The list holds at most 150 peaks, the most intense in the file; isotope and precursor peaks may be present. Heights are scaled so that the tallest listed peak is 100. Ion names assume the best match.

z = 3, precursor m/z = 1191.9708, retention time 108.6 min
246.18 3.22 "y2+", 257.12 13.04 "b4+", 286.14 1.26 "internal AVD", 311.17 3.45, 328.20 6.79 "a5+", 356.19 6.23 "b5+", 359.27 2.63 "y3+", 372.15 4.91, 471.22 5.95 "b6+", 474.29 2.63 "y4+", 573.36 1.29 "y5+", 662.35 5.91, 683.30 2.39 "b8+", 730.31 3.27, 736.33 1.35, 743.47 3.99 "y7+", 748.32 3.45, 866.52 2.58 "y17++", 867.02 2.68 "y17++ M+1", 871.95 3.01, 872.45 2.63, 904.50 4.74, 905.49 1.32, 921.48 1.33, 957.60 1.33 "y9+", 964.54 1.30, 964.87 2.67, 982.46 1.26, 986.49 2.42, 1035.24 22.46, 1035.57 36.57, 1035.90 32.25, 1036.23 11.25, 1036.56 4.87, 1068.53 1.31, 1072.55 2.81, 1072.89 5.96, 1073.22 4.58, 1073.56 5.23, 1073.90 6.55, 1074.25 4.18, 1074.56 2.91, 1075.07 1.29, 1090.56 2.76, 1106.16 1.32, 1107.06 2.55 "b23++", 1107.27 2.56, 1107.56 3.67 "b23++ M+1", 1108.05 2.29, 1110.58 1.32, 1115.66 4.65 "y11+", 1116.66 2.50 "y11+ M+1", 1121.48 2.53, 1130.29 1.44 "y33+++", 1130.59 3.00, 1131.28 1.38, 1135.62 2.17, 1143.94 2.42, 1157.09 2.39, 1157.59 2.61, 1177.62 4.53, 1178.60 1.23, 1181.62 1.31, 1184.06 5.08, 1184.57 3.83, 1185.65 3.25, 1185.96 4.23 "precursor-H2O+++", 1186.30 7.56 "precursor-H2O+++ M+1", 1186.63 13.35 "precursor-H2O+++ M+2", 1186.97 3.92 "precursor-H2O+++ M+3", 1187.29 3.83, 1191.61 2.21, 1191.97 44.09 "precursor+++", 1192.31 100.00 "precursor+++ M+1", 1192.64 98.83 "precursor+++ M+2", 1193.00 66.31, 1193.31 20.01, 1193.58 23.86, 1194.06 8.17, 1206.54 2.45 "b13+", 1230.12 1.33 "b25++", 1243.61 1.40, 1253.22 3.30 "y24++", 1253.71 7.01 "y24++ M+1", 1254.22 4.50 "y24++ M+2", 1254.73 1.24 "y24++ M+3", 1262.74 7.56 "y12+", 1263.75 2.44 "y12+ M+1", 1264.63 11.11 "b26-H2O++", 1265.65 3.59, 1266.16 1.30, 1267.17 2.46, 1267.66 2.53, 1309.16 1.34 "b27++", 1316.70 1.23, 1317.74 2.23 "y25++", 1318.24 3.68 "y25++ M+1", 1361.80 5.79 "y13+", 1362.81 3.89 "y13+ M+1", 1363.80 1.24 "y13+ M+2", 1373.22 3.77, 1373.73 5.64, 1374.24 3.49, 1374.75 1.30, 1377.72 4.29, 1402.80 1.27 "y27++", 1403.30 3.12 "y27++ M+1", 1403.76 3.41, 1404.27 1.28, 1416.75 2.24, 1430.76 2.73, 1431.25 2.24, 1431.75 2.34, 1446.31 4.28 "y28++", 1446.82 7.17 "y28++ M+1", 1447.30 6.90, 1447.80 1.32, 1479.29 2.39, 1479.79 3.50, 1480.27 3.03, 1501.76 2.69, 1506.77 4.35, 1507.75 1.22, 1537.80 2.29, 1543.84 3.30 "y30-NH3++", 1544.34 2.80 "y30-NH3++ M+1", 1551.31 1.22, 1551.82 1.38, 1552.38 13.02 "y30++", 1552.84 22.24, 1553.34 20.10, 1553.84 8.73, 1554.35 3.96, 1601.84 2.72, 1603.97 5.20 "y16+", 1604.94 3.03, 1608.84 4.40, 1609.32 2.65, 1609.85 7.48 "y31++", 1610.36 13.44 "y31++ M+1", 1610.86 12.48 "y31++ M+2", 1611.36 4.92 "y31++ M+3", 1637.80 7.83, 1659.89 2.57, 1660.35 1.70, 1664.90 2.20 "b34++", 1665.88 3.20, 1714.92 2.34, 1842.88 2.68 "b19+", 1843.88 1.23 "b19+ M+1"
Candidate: GGAAVDPDSGLEHSAHVLEKGGKVFSATLGLVDIVK
P(correct): 99%
Modifications: none
Calculated mass: 3572.8839 Da
Error: +1.9 ppm
Matched intensity: 48%
Backbone bonds with an ion: 20 of 35
Organism: Homo sapiens
Observed mass: 3572.891 Da
Stretches of unproven order: G1-A3, P7-D8, G10-L11, S14-E19, G21-K23, S26-A27, T28-L29, G30-L31, V35-K36

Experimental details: The sample is from Homo sapiens. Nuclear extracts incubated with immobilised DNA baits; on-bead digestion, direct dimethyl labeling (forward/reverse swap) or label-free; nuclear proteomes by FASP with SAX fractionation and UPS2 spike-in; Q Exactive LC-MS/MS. Experimental condition: treatment: SP1 motif DNA; method: label-free; reduction/alkylation: TCEP and MMTS. Digestion protease: trypsin. Tandem mass spectra were obtained by HCD.